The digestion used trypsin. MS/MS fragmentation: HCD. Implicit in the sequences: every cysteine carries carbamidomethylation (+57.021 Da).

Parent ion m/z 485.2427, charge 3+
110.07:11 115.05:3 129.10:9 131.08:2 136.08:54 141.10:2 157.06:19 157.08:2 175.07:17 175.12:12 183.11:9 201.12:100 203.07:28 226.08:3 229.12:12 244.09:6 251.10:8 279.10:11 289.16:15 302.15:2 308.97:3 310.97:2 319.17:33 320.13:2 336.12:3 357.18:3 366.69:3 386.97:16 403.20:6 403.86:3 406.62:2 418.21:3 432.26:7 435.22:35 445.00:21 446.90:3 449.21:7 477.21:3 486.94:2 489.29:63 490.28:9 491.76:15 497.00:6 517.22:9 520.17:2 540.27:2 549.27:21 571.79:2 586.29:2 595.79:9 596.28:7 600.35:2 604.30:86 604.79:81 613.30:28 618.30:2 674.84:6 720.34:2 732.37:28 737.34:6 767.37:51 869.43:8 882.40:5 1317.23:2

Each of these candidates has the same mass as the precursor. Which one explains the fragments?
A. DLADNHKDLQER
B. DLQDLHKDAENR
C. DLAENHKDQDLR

Answer: B
Ion types: b and y; matched: 3 for A, 12 for B and 3 for C.

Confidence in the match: 99%
Fragment matches: [(175.12, "y1 +R"), (289.16, "y2 +N"), (418.21, "y3 +E"), (732.37, "y6 +KDA"), (366.69, "y6++"), (869.43, "y7 +H"), (435.22, "y7++"), (491.76, "y8++ +L"), (549.27, "y9++ +D"), (613.30, "y10++ +Q"), (446.90, "y11+++ +L"), (229.12, "b2 +DL"), (357.18, "b3 +Q"), (540.27, "y9-H2O++"), (604.30, "y10-H2O++"), (604.79, "y10-NH3++"), (201.12, "a2"), (244.09, "int(QD)"), (110.07, "imm(H)")]